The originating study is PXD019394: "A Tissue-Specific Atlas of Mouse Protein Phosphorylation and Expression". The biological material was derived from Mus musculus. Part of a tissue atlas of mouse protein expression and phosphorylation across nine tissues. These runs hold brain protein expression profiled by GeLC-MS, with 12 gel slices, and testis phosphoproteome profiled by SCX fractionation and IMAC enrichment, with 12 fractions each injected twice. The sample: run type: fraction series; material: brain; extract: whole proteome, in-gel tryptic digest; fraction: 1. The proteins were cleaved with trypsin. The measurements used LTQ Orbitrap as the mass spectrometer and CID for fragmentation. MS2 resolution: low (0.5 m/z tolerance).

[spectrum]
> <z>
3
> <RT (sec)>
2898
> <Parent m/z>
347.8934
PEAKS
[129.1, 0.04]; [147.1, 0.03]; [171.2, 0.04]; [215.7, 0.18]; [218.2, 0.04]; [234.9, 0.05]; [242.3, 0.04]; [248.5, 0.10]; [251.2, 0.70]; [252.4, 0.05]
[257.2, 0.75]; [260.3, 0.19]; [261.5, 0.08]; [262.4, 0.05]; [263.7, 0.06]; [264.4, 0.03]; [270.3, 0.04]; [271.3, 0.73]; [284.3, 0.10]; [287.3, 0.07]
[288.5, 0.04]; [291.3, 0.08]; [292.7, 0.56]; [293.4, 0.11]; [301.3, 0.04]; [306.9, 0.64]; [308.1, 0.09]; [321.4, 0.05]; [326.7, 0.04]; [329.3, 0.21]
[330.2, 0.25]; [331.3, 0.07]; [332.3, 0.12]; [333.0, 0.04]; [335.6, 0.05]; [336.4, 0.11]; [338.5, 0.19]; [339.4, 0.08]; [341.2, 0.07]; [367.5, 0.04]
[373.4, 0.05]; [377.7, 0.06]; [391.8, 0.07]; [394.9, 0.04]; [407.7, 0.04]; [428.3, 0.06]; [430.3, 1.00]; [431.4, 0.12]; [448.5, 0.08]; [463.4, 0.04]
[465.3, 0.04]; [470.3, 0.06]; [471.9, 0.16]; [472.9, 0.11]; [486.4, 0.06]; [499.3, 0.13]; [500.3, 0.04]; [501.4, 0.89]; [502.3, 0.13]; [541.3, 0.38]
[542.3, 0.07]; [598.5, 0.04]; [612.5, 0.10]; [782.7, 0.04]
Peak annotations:
- y1, 147.1
- y4²⁺, 215.7
- y5²⁺, 251.2
- y2, 260.3
- b5²⁺, 271.3
- b6²⁺, 306.9
- a3, 329.3
- y3, 373.4
- b8²⁺, 391.8
- b4, 428.3
- y4, 430.3
- y4 isotope, 431.4
- b9²⁺, 448.5
- y9²⁺, 471.9
- y5, 501.4
- y5 isotope, 502.3
- b5, 541.3
- b5 isotope, 542.3
- b6, 612.5
- b8, 782.7
Peptide: VKEALAGLLK - confident, 99%
Formula: C48H88N12O13
Precursor mass error: -1.0 ppm
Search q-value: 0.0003
From protein: Microtubule-actin cross-linking factor 1, isoforms 1/2/3/4 (Macf1, Q9QXZ0)
Location: 4489-4498
Organism: Mus musculus
Neutral mass: 1040.658 Da
Order taken from the database: K2-A4